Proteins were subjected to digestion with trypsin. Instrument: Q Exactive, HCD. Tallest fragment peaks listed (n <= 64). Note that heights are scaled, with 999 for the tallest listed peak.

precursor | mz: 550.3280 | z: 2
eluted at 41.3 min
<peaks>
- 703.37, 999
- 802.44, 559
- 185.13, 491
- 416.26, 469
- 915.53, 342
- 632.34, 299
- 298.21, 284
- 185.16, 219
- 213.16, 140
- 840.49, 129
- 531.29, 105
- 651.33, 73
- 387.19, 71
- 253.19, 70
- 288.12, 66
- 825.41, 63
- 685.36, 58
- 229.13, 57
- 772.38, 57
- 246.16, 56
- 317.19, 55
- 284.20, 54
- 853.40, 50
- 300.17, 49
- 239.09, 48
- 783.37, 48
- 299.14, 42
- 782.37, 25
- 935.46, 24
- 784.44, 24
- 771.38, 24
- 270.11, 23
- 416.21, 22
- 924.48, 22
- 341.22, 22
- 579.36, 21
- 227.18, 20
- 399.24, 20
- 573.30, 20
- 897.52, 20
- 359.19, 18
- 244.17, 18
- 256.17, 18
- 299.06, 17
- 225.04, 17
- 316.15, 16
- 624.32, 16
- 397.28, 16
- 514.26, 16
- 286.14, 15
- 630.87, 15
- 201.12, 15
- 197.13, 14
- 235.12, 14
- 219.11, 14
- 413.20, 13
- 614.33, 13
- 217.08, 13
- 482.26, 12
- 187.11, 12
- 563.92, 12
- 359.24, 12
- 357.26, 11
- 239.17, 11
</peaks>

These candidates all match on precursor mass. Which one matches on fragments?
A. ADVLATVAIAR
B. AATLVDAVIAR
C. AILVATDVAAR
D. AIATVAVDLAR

C, that is, AILVATDVAAR.

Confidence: 0.99
Fragment annotation: [(703.37, "y7"), (802.44, "y8"), (185.13, "b2"), (416.26, "y4"), (915.53, "y9"), (632.34, "y6"), (298.21, "b3"), (185.16, "internal LV-CO"), (213.16, "internal LV"), (531.29, "y5"), (387.19, "internal VATD"), (288.12, "internal ATD"), (685.36, "y7-H2O"), (229.13, "y2-NH3"), (246.16, "y2"), (317.19, "y3"), (284.20, "internal LVA"), (300.17, "y3-NH3"), (784.44, "y8-H2O"), (270.11, "internal ATD-H2O"), (227.18, "internal IL"), (399.24, "y4-NH3"), (897.52, "y9-H2O"), (316.15, "internal TDV"), (397.28, "b4"), (514.26, "y5-NH3"), (286.14, "internal DVA"), (614.33, "y6-H2O"), (217.08, "internal TD")]